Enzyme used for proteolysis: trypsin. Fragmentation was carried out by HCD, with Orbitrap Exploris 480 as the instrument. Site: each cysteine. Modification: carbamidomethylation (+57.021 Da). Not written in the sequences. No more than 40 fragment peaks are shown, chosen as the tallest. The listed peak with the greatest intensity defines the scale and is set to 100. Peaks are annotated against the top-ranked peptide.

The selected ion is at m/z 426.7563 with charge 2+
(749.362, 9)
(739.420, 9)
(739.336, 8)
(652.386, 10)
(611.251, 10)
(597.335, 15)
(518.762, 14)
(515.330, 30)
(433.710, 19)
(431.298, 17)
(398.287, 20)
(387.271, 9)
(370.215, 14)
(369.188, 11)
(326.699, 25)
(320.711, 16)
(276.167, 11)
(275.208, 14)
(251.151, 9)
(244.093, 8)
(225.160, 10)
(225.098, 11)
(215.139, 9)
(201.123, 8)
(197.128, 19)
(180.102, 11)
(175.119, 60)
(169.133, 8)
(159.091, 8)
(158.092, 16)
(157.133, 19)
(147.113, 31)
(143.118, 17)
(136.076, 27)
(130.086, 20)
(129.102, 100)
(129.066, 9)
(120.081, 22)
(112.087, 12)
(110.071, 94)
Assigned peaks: y1 = 175.119 | y3 = 387.271 | y4 = 515.330 | y5 = 652.386 | y5++ = 326.699 | y6 = 739.420 | y6++ = 370.215 | b2 = 201.123 | y1-NH3 = 158.092 | imm. H = 110.071 | imm. R-NH3 = 112.087
First choice: LSHQLVR, probability 98%
Modifications: none | Monoisotopic mass: 851.4977 Da | Mass error: +0.4 ppm | Backbone bonds with an ion: 5 of 6 | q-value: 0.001 | Peptide ends: one end was not made by the enzyme